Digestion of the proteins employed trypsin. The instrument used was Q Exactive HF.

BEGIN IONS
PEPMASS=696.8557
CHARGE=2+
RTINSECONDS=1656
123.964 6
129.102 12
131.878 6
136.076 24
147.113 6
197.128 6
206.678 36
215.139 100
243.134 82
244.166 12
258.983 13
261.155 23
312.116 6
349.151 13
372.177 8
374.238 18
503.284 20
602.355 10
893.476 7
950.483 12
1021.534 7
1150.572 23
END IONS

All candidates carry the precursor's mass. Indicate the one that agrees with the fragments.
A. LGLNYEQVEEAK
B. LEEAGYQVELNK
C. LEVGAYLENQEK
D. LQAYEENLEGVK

LEEAGYQVELNK (B).

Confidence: confident, 99%
Identified fragments: y1-H2O (129.102) | imm. Y (136.076) | y1 (147.113) | a2 (215.139) | b2 (243.134) | y2 (261.155) | GYQ internal (349.151) | b3 (372.177) | y3 (374.238) | y4 (503.284) | y5 (602.355) | y7 (893.476) | y8 (950.483) | y9 (1021.534) | y10 (1150.572)